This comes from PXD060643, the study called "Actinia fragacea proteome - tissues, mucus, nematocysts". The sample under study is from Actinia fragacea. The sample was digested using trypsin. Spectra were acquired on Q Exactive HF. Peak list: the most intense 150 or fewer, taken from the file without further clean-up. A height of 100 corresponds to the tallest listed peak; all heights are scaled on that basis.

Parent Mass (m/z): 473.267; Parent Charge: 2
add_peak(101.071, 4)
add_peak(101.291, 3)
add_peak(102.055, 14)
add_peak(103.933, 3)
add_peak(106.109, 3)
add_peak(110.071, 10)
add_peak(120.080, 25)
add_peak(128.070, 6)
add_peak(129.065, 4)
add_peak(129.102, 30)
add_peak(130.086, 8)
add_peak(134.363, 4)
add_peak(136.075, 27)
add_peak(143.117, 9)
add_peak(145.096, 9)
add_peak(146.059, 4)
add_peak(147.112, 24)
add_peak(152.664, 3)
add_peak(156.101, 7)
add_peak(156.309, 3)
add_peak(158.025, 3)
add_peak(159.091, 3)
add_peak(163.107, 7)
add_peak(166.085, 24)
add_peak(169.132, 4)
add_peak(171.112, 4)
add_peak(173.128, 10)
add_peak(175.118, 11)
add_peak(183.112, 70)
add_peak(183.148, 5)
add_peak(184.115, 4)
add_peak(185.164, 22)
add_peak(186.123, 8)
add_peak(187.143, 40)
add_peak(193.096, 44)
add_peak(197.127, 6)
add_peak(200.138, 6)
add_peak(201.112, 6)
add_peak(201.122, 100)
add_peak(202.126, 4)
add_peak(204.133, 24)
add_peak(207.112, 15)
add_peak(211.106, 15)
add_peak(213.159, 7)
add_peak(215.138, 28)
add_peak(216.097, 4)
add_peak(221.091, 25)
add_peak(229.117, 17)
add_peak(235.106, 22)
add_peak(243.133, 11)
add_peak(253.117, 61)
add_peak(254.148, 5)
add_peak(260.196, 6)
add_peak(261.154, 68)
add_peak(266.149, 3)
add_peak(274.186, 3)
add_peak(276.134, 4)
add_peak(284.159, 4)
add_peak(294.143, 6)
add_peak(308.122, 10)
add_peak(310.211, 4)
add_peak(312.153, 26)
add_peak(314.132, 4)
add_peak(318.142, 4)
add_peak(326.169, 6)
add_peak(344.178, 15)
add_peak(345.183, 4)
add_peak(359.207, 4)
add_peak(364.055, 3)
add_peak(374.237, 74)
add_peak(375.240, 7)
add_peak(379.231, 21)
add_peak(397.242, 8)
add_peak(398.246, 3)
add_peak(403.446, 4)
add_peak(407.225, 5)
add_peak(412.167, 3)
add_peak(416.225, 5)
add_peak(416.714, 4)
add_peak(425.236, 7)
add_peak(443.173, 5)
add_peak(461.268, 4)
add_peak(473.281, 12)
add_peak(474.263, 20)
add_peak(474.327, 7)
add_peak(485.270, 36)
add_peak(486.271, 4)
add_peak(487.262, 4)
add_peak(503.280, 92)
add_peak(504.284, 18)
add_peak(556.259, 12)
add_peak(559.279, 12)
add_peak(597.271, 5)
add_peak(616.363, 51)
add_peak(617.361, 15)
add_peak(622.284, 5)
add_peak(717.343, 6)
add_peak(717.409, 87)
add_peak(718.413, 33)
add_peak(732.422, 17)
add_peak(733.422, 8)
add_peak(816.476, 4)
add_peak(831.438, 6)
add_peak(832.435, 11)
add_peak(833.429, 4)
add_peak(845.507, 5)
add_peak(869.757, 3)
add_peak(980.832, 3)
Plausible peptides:
  EVTLELGGK [very high, 99%]
Modifications: none
Chemical formula: C41H72N10O15
Matched intensity: 55%
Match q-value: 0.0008
Protein match: 4-trimethylaminobutyraldehyde dehydrogenase-like (LOC116300320, A0A6P8IE98)
Location: 274-282
Measured neutral mass: 944.519 Da
Peak identities: 201.122 -> a2, 503.280 -> y5, 717.409 -> y7, 374.237 -> y4, 261.154 -> y3, 616.363 -> y6, 187.143 -> internal TL-CO, 485.270 -> y5-H2O, 718.413 -> y7 M+1, 129.102 -> y1-H2O, 215.138 -> internal TL, 312.153 -> b3-H2O, 204.133 -> y2, 147.112 -> y1, 504.284 -> y5 M+1, 229.117 -> b2, 344.178 -> internal TLE, 211.106 -> b2-H2O, 617.361 -> y6 M+1, 102.055 -> a1, 243.133 -> internal LE, 143.117 -> internal LG-CO, 130.086 -> y1-NH3, 186.123 -> y2-H2O, 425.236 -> b4-H2O, 375.240 -> y4 M+1, 326.169 -> internal TLE-H2O, 197.127 -> internal TL-H2O, 171.112 -> internal LG, 202.126 -> a2 M+1, 359.207 -> y7^2+, 816.476 -> y8, 486.271 -> y5-H2O M+1, 345.183 -> internal TLE M+1